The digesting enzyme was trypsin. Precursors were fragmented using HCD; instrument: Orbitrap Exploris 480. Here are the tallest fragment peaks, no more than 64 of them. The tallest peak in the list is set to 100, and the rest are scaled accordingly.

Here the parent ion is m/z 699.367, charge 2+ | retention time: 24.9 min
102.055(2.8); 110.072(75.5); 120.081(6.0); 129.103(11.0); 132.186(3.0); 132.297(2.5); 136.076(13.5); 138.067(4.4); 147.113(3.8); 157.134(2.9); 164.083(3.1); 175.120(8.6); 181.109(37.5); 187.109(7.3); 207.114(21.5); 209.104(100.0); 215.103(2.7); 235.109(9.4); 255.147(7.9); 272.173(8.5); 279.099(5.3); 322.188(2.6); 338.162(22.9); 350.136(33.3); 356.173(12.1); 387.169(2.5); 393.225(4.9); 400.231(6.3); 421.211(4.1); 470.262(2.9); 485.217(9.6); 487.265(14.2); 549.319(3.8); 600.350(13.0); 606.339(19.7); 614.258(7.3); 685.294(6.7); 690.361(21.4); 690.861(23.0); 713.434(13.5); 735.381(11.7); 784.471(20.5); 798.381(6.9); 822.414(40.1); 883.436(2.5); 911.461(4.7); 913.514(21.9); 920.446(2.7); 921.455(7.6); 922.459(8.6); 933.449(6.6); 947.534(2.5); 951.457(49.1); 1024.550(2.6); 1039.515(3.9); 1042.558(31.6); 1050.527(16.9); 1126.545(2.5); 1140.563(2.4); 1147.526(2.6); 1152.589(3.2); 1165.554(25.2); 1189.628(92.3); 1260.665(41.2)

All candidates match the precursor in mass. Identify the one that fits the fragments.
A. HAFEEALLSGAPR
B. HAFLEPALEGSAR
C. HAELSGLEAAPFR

Answer A: HAFEEALLSGAPR. How many b and y ions match? 18 for A, 7 for B and 6 for C.

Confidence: 99%
Identified fragments:
175.120,y1
272.173,y2
400.231,y4
487.265,y5
600.350,y6
713.434,y7
784.471,y8
913.514,y9
1042.558,y10
1189.628,y11
1260.665,y12
209.104,b2
356.173,b3
485.217,b4
614.258,b5
685.294,b6
798.381,b7
911.461,b8
255.147,y2-17
1024.550,y10-18
338.162,b3-18
181.109,a2
690.361,p-18^2
102.055,E immonium
110.072,H immonium
120.081,F immonium
690.861,p-18^2 M+1
Apparently also in the isolation window: AYDVESEGGVAFR, charge 2, m/z 700.33; its peaks: b2 235.109, y2 322.188, b3 350.136, y3 393.225, y5 549.319, y6 606.339, y7 735.381, y8 822.414, y9 951.457, y10 1050.527, y11 1165.554